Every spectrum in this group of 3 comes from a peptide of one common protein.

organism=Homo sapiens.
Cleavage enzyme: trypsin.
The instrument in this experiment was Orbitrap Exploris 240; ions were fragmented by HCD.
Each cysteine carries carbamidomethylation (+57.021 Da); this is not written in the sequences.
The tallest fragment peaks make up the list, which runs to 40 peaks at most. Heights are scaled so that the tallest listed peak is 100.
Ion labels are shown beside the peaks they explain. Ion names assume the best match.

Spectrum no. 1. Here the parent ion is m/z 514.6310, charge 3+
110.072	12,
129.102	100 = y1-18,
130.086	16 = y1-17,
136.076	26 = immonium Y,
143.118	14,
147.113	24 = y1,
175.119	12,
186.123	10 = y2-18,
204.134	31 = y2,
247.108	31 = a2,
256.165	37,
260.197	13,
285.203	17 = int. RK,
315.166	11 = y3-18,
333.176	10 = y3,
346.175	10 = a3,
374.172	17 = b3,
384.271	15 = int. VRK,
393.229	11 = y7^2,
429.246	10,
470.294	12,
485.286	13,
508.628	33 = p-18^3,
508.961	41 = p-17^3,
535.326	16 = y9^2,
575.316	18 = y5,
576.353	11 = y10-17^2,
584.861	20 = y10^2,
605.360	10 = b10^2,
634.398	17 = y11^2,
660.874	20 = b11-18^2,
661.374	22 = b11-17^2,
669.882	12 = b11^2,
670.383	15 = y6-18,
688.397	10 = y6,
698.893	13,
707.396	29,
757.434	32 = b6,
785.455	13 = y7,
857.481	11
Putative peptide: [-17.0265]-QYVVRKPLNKEGK
Reliability: almost certain, 99%
Other contenders: n/a

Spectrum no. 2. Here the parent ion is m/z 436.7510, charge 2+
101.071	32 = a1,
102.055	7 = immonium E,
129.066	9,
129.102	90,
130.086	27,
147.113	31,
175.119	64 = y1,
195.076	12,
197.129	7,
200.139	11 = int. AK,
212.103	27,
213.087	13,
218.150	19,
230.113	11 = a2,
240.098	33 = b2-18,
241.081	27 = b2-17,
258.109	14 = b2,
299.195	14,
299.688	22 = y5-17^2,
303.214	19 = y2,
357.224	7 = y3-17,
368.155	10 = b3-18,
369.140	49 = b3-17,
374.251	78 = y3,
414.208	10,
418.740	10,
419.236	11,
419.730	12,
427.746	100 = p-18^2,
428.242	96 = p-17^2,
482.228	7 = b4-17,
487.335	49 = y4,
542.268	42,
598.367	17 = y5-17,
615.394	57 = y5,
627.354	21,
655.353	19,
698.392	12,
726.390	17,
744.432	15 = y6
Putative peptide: QEQIAKR
Reliability: almost certain, 99%
Other contenders: n/a

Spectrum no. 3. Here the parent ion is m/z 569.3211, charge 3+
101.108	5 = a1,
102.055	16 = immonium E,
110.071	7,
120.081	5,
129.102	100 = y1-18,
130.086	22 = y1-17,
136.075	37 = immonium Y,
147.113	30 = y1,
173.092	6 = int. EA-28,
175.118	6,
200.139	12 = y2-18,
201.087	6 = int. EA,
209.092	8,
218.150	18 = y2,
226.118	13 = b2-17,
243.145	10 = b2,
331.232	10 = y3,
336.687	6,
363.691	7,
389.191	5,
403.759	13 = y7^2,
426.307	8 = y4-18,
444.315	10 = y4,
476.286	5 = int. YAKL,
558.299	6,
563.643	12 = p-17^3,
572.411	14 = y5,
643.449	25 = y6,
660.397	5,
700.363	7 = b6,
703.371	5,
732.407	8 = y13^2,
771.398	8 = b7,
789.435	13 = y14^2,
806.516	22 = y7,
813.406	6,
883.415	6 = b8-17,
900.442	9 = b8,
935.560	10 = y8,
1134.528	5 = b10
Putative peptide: KNKEEAAEYAKLLAK
Reliability: almost certain, 99%
Other contenders: n/a

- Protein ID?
  Small ribosomal subunit protein eS6 (RPS6, P62753).

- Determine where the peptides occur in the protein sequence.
  QYVVRKPLNKEGK (155-167), KNKEEAAEYAKLLAK (201-215), QEQIAKR (225-231).

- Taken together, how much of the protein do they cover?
  14%, that is 35 of 249 residues.